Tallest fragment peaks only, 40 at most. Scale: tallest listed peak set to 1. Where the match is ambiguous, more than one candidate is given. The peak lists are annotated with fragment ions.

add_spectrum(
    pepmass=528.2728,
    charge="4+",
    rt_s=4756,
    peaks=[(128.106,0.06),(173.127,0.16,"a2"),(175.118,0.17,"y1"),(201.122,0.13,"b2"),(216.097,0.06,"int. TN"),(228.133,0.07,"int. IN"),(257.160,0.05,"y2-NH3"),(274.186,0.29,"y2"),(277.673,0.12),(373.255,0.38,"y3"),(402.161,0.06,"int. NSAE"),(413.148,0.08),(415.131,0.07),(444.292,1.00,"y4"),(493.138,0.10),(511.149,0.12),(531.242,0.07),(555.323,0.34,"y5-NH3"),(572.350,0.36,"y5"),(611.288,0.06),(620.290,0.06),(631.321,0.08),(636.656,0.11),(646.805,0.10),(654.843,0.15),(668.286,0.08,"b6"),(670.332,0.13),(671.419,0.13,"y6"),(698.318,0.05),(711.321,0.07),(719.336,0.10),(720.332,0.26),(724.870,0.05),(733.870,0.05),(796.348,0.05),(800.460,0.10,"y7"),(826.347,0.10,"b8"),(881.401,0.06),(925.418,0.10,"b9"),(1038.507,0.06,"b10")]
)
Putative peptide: VTNTDISAVINSAEVQAVVR plus an aluminium ion in place of three protons (+23.958 Da), site not determined (0.90)
Neutral mass: 2109.062 Da

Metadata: The study covers Yarrowia lipolytica and Rhodotorula toruloides. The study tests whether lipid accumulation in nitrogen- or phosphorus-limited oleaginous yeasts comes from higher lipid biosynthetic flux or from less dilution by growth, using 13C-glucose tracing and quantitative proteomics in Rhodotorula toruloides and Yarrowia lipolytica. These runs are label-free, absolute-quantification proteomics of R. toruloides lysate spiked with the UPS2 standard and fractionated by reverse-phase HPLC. Proteolytic enzyme: trypsin. For these spectra the fragmentation method was HCD.